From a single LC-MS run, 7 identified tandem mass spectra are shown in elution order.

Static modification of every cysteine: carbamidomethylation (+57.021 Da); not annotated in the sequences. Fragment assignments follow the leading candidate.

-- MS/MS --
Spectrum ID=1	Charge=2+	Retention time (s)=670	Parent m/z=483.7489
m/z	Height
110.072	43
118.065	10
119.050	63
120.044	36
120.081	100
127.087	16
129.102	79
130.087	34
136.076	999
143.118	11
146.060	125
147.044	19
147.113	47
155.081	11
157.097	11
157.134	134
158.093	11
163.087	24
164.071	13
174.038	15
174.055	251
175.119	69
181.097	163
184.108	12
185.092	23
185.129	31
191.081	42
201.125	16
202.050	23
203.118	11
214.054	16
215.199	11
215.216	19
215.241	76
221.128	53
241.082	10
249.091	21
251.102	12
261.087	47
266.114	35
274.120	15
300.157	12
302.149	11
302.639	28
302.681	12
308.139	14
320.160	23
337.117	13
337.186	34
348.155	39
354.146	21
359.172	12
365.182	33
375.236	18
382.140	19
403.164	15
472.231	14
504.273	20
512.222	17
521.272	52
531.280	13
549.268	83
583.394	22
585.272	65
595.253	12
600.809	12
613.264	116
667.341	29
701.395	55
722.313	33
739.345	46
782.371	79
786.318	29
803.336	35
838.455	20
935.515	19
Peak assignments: 175.119 [y(1)]; 375.236 [y(3)]; 667.341 [y(5)]; 782.371 [y(6)]; 185.129 [b(2)]; 300.157 [b(3)]; 158.093 [y(1)-NH3]; 157.134 [a(2)]; 136.076 [Y immonium]
Rank 1: AIDYEISR
Confidence: fairly high
Calculated mass: 965.4818 Da

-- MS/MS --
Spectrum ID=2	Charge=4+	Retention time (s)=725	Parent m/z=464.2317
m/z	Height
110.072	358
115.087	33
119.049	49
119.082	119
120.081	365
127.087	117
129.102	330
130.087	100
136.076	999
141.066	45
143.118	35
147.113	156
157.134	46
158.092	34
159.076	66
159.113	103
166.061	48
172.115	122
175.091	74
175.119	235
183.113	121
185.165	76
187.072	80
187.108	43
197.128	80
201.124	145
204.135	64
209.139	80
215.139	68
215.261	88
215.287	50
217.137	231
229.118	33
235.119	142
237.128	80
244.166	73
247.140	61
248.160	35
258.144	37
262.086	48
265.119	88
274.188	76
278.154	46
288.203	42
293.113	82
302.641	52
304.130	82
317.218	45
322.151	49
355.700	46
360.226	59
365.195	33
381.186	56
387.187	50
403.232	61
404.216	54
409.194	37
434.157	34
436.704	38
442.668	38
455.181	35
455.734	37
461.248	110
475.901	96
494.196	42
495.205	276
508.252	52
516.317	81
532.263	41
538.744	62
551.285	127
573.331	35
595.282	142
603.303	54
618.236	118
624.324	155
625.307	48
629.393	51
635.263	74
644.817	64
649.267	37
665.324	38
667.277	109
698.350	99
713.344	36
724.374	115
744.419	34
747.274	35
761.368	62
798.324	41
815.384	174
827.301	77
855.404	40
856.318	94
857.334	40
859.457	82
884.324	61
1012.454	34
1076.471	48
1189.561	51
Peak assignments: 175.119 [y(1)]; 461.248 [y(4)]; 761.368 [y(6)]; 381.186 [y(6)++]; 1076.471 [y(9)]; 538.744 [y(9)++]; 1189.561 [y(10)]; 595.282 [y(10)++]; 644.817 [y(11)++]; 713.344 [y(12)++]; 475.901 [y(12)+++]; 508.252 [y(13)+++]; 158.092 [y(1)-NH3]; 436.704 [y(7)-H2O++]; 217.137 [a(2)]; 322.151 [int. SPH]; 110.072 [H immonium]; 136.076 [Y immonium]
Rank 1: MLSPHVLGEEHYNTAR
Confidence: high
Calculated mass: 1852.8890 Da

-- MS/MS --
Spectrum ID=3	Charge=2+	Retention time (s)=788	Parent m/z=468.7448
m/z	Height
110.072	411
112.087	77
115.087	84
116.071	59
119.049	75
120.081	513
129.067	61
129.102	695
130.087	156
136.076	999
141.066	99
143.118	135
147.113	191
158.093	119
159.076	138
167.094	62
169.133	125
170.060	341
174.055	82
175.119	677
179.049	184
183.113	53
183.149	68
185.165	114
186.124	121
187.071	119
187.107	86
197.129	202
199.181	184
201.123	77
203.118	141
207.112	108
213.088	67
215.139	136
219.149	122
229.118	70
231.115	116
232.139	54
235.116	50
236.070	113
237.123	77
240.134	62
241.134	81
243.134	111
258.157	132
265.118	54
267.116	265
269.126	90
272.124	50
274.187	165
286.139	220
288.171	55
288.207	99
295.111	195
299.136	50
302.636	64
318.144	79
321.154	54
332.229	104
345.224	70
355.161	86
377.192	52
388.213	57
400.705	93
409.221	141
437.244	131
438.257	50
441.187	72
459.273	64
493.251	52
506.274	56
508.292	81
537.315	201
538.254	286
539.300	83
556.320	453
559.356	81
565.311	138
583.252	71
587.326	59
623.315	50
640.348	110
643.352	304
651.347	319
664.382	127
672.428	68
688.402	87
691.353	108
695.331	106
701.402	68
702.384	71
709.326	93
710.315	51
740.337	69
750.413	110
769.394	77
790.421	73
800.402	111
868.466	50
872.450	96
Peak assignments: 175.119 [y(1)]; 409.221 [y(3)]; 651.347 [y(5)]; 750.413 [y(6)]; 187.071 [b(2)]; 286.139 [b(3)]; 158.093 [y(1)-NH3]; 321.154 [y(2)-NH3]; 159.076 [a(2)]; 112.087 [R-NH3 immonium]; 136.076 [Y immonium]
Rank 1: ADVLEAYR
Confidence: fairly high
Calculated mass: 935.4712 Da

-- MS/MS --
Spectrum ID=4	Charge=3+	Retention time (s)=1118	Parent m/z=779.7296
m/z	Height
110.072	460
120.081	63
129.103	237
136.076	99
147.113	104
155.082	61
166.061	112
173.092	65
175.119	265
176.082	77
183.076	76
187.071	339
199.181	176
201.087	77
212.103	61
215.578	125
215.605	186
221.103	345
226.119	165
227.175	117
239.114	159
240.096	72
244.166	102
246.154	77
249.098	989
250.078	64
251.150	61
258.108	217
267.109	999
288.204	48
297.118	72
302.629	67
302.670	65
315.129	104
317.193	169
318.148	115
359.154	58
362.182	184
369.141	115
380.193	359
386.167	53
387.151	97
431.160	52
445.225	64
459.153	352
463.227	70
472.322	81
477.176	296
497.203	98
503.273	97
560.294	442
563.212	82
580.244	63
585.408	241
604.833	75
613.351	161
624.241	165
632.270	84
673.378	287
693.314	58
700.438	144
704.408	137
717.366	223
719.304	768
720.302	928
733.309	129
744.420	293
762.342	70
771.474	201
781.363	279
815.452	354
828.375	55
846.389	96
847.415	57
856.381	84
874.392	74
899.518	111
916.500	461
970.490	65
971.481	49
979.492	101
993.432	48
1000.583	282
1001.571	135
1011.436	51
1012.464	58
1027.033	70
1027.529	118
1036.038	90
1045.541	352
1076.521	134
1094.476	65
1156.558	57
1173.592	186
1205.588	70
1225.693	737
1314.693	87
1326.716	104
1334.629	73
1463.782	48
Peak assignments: 175.119 [y(1)]; 288.204 [y(2)]; 472.322 [y(4)]; 585.408 [y(5)]; 700.438 [y(6)]; 771.474 [y(7)]; 899.518 [y(8)]; 1000.583 [y(9)]; 1225.693 [y(11)]; 613.351 [y(11)++]; 1326.716 [y(12)]; 1463.782 [y(13)]; 979.492 [y(17)++]; 1036.038 [y(18)++]; 267.109 [b(2)]; 380.193 [b(3)]; 874.392 [b(7)]; 1011.436 [b(8)]; 604.833 [y(11)-NH3++]; 970.490 [y(17)-H2O++]; 1027.033 [y(18)-H2O++]; 1027.529 [y(18)-NH3++]; 249.098 [b(2)-H2O]; 362.182 [b(3)-H2O]; 463.227 [b(4)-H2O]; 693.314 [b(6)-H2O]; 856.381 [b(7)-H2O]; 993.432 [b(8)-H2O]; 1094.476 [b(9)-H2O]; 239.114 [a(2)]; 315.129 [int. QAD]; 445.225 [int. LTET]; 110.072 [H immonium]; 136.076 [Y immonium]
Rank 1: EHLTETYHTPQTQADIALLR
Confidence: fairly high
Calculated mass: 2336.1761 Da

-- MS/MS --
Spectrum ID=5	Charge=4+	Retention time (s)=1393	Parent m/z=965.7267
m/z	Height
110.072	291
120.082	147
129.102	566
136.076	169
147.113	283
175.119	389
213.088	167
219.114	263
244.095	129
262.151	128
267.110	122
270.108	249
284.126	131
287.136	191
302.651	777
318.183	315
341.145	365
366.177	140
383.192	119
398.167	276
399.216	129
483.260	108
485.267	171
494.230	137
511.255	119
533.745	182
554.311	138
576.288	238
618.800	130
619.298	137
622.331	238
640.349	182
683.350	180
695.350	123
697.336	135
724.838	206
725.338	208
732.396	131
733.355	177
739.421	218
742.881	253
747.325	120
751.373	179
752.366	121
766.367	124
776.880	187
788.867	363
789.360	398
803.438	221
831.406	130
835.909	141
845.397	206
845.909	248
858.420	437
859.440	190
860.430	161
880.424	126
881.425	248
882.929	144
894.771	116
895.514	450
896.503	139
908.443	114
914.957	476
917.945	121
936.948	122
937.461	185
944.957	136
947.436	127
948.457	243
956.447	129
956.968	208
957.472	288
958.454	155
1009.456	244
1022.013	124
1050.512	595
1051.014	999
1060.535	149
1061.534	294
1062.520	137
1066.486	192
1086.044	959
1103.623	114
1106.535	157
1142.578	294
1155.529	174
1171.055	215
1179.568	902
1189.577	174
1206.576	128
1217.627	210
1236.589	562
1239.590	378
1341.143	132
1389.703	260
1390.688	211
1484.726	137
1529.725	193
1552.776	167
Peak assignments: 175.119 [y(1)]; 262.151 [y(2)]; 399.216 [y(3)]; 640.349 [y(5)]; 739.421 [y(6)]; 895.514 [y(8)]; 1103.623 [y(10)]; 1217.627 [y(11)]; 1389.703 [y(13)]; 695.350 [y(13)++]; 1552.776 [y(14)]; 776.880 [y(14)++]; 858.420 [y(15)++]; 914.957 [y(16)++]; 1022.013 [y(18)++]; 1050.512 [y(19)++]; 1086.044 [y(20)++]; 1142.578 [y(21)++]; 1341.143 [y(25)++]; 485.267 [b(5)]; 622.331 [b(6)]; 751.373 [b(7)]; 880.424 [b(8)]; 1009.456 [b(9)]; 1066.486 [b(10)]; 533.745 [b(10)++]; 1179.568 [b(11)]; 1236.589 [b(12)]; 618.800 [b(12)++]; 724.838 [b(14)++]; 788.867 [b(15)++]; 845.397 [b(16)++]; 733.355 [b(7)-H2O]; 958.454 [b(19)-NH3++]; 213.088 [int. PD]; 244.095 [int. DQ]; 267.110 [int. HE]; 270.108 [int. GPD]; 341.145 [int. PDQ]; 366.177 [int. VHE]; 383.192 [int. IGPD]; 398.167 [int. GPDQ]; 110.072 [H immonium]; 136.076 [Y immonium]; 619.298 [b(12)++ 13C]; 725.338 [b(14)++ 13C]; 1051.014 [y(19)++ 13C]
Rank 1: GAEKVHEEEGIGPDQLAGDVLYYGDNHAGVVQLHSR
Confidence: high
Calculated mass: 3858.8561 Da

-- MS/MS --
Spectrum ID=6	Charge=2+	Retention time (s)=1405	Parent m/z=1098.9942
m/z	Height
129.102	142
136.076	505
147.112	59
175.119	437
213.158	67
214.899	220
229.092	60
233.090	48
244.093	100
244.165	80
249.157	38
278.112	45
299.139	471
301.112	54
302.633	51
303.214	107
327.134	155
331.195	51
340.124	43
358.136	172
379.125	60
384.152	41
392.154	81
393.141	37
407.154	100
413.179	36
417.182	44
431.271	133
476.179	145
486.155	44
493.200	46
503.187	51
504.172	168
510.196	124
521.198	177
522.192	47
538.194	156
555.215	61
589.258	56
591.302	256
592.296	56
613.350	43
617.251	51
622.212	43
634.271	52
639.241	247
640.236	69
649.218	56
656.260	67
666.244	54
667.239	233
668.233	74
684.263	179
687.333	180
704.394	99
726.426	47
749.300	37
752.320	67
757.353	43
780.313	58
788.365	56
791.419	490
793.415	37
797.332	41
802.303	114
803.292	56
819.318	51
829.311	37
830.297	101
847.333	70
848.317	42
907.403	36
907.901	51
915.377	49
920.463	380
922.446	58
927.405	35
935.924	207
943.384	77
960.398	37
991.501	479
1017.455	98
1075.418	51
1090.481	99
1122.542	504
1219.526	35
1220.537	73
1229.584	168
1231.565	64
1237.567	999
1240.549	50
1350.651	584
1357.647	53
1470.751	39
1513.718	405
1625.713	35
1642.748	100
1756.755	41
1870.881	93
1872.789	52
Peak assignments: 175.119 [y(1)]; 303.214 [y(2)]; 431.271 [y(3)]; 591.302 [y(4)]; 704.394 [y(5)]; 791.419 [y(6)]; 920.463 [y(7)]; 991.501 [y(8)]; 1122.542 [y(9)]; 1237.567 [y(10)]; 1350.651 [y(11)]; 1513.718 [y(12)]; 757.353 [y(12)++]; 1642.748 [y(13)]; 907.403 [y(15)++]; 935.924 [y(16)++]; 1017.455 [y(17)++]; 327.134 [b(2)]; 384.152 [b(3)]; 555.215 [b(5)]; 684.263 [b(6)]; 847.333 [b(7)]; 960.398 [b(8)]; 1220.537 [y(10)-NH3]; 1625.713 [y(13)-NH3]; 927.405 [y(16)-NH3++]; 538.194 [b(5)-NH3]; 666.244 [b(6)-H2O]; 667.239 [b(6)-NH3]; 829.311 [b(7)-H2O]; 830.297 [b(7)-NH3]; 943.384 [b(8)-NH3]; 299.139 [a(2)]; 1090.481 [precursor-NH3++]; 229.092 [int. GGN]; 244.093 [int. NE]; 278.112 [int. YGG]; 301.112 [int. GNE]; 358.136 [int. GGNE]; 392.154 [int. YGGN]; 407.154 [int. NEY]; 136.076 [Y immonium]; 907.901 [y(15)++ 13C]
Rank 1: YYGGNEYIDMAESLCQKR
Confidence: high
Calculated mass: 2195.9616 Da

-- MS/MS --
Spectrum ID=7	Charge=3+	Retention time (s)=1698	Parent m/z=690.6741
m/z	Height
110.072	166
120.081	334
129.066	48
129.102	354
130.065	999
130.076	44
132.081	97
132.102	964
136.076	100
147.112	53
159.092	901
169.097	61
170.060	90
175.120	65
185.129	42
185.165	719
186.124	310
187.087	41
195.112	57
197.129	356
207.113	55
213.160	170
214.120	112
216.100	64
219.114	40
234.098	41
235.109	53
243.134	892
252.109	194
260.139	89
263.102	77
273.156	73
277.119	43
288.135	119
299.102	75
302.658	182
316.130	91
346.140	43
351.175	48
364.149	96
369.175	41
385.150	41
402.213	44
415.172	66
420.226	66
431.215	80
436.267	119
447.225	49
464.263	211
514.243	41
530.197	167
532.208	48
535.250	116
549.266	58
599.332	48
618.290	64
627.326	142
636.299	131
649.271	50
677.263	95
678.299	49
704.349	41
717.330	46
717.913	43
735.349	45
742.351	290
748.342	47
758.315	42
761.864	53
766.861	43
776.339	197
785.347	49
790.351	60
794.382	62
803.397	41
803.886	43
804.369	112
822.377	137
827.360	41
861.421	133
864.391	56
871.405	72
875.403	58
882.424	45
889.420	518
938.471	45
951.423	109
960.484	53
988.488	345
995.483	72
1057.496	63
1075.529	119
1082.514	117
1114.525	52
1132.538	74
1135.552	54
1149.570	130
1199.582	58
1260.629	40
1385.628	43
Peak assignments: 132.102 [y(1)]; 447.225 [y(3)]; 938.471 [y(7)]; 995.483 [y(8)]; 1082.514 [y(9)]; 803.886 [y(13)++]; 213.160 [b(2)]; 464.263 [b(5)]; 627.326 [b(6)]; 742.351 [b(7)]; 889.420 [b(8)]; 988.488 [b(9)]; 1075.529 [b(10)]; 1132.538 [b(11)]; 1260.629 [b(12)]; 704.349 [b(13)++]; 761.864 [b(14)++]; 243.134 [y(2)-H2O]; 871.405 [b(8)-H2O]; 1057.496 [b(10)-H2O]; 1114.525 [b(11)-H2O]; 803.397 [b(15)-H2O++]; 185.165 [a(2)]; 436.267 [a(5)]; 599.332 [a(6)]; 861.421 [a(8)]; 186.124 [int. GK]; 214.120 [int. VGG]; 235.109 [int. DF-CO]; 252.109 [int. GGH]; 260.139 [int. TW-CO]; 263.102 [int. DF]; 273.156 [int. SGK]; 288.135 [int. TW]; 316.130 [int. WE]; 346.140 [int. FDT-H2O]; 351.175 [int. VGGH]; 364.149 [int. FDT]; 415.172 [int. GGHY]; 420.226 [int. SGKF]; 110.072 [H immonium]; 120.081 [F immonium]; 136.076 [Y immonium]; 159.092 [W immonium]
Rank 1: LVGGHYDFVSGKFDTWEL
Confidence: high
Calculated mass: 2068.9894 Da

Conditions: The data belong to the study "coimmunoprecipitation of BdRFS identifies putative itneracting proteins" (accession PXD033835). The sample was prepared from Brachypodium distachyon. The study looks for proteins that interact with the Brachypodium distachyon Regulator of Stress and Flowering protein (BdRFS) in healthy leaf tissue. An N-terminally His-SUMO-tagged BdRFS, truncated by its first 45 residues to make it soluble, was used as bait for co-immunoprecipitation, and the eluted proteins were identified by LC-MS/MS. Experimental condition: material: leaf; health: healthy; extract: co-immunoprecipitation eluate, in-gel trypsin digest. The digest was prepared with trypsin. These are HCD spectra acquired on Q Exactive HF.